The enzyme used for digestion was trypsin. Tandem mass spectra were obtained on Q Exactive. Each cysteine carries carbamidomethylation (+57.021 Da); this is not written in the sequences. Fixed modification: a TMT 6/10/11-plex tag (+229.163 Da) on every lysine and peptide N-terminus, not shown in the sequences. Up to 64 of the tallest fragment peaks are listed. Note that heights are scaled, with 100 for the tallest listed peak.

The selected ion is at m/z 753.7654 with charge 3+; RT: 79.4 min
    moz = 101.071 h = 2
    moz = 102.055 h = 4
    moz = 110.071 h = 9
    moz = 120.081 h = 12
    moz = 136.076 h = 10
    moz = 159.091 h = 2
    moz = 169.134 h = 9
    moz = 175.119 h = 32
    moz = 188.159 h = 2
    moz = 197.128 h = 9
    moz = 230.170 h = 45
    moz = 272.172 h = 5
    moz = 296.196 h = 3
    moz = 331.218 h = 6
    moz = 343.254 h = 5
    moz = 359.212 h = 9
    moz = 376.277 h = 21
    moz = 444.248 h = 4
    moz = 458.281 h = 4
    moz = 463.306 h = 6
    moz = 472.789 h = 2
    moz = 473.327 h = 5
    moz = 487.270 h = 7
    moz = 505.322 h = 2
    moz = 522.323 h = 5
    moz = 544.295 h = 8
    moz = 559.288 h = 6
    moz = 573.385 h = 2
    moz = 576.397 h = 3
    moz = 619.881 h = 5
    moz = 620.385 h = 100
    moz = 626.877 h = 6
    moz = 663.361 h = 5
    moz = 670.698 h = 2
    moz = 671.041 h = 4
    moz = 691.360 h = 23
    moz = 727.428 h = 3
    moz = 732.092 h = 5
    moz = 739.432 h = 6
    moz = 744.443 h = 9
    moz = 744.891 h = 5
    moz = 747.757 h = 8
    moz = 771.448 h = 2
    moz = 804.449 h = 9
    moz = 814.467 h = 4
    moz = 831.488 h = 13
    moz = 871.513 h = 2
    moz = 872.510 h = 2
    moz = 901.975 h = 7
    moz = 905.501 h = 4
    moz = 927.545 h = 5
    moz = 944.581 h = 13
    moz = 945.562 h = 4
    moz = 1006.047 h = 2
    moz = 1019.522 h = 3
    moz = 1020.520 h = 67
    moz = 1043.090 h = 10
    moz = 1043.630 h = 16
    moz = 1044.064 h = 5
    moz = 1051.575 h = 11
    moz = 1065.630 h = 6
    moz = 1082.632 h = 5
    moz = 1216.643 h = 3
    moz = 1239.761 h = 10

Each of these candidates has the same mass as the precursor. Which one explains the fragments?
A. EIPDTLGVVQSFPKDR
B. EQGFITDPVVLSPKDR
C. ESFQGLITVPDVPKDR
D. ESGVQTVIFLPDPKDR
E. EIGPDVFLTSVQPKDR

EQGFITDPVVLSPKDR, option B. Matches (b and y ions) = 4 for A, 17 for B, 4 for C, 4 for D and 5 for E.

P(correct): 0.99
Peak assignments: 101.071: imm(Q); 102.055: imm(E); 120.081: imm(F); 169.134: internal-PV-CO; 175.119: y1; 197.128: internal-PV; 230.170: cleaved tag; 296.196: internal-PVV; 331.218: a1; 359.212: b1; 472.789: y6++; 487.270: b2; 522.323: y7++; 544.295: b3; 620.385: y9++; 691.360: b4; 727.428: y4-NH3; 747.757: precursor-H2O+++; 804.449: b5; 814.467: y5-NH3; 831.488: y5; 905.501: b6; 927.545: y6-NH3; 944.581: y6; 1020.520: b7; 1043.090: b15++; 1043.630: y7; 1216.643: b9; 1239.761: y9